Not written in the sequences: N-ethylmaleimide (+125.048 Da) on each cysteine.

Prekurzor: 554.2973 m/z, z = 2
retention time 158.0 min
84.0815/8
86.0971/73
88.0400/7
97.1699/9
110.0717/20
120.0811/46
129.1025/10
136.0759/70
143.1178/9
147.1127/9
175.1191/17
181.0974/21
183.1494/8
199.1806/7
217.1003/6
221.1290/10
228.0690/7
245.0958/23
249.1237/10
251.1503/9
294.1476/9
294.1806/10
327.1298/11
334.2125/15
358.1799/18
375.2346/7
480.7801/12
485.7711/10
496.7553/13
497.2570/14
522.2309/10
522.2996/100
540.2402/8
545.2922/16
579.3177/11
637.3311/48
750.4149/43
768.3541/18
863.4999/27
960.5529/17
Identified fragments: 86.0971 L/I immonium; 88.0400 D immonium; 120.0811 F immonium; 175.1191 y1; 181.0974 b2-CH4SO; 217.1003 a2; 245.0958 b2; 294.1806 b3-CH4SO; 358.1799 b3; 375.2346 y3; 480.7801 y8++; 522.2996 y4; 545.2922 precursor-H2O++; 637.3311 y5; 750.4149 y6; 863.4999 y7; 960.5529 y8
Suggested sequence: M(ox)PLIDFSIR
Probability correct: 99%
Alternatives: none found
Modified residues: oxidation on M1
Chemical formula: C50H82N12O14S
Theoretical neutral mass: 1106.5794 Da
Precursor mass error: +0.6 ppm
Backbone bonds with an ion: 7 of 8
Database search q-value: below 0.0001
Protein: RE14391p (Sec63, Q9VS57)
Species: Drosophila melanogaster
Precursor neutral mass: 1106.580 Da
Order taken from the database: S7-I8

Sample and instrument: The origin of the sample is Drosophila melanogaster. Sample details: strain: S2R+; material: cells; genotype: control knockdown (lacZ dsRNA). For digestion, trypsin was used. Instrument: Q Exactive Plus; fragmentation: HCD.